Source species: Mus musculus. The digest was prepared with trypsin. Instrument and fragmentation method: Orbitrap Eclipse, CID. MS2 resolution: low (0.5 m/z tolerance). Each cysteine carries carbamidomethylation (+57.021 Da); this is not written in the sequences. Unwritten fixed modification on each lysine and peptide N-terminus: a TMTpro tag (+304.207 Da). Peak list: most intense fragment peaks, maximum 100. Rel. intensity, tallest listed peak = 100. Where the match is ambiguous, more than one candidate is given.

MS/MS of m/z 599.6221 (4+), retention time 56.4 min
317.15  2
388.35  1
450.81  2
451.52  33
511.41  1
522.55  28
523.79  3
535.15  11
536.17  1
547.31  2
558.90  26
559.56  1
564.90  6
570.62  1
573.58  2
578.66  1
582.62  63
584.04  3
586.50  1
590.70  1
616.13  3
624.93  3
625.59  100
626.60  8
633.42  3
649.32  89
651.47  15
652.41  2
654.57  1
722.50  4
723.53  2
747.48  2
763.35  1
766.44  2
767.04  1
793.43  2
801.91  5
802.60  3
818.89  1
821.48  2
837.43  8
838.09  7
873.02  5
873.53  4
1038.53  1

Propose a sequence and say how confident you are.
GRKPGSVVAAAAAEAK
Confidence: 99%

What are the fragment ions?
b14³⁺ at 625.59, b15³⁺ at 649.32, b13³⁺ at 582.62, y1 at 451.52, y2 at 522.55, b12³⁺ at 558.90, y3 at 651.47, b11³⁺ at 535.15, b12²⁺ at 837.43, b13²⁺ at 873.02, y4 at 722.50, y3-H2O at 633.42, y3 M+1 at 652.41

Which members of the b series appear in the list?
b11, b12, b13, b14 and b15.